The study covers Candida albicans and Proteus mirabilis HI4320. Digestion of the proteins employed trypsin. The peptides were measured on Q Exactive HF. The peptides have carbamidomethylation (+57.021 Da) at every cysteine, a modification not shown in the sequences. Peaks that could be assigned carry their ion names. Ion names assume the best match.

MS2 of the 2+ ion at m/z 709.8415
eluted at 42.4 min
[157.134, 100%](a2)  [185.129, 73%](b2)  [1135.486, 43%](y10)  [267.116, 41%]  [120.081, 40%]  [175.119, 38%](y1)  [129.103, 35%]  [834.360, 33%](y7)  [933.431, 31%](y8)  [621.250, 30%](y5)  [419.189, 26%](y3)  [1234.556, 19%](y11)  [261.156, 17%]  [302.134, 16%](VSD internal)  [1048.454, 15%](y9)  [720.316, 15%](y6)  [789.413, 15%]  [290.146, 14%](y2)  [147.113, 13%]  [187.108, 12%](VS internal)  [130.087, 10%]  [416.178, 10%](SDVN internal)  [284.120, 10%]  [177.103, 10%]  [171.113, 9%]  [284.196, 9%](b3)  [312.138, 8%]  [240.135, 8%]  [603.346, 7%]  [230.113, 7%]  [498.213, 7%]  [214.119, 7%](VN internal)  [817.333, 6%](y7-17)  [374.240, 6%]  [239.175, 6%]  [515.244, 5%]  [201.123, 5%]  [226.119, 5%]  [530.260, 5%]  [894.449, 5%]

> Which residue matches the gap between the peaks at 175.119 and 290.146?
The interval measures 115.027 and matches aspartate (D), residue mass 115.027.

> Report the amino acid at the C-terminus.
Arginine, symbol R.

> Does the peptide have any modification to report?
No.

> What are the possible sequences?
AIVSDVNVSDEDR, probability 99%

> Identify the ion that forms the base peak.
m/z 157.134 is identified as a2, representing the first 2 residues (AI), charge 1+, minus CO.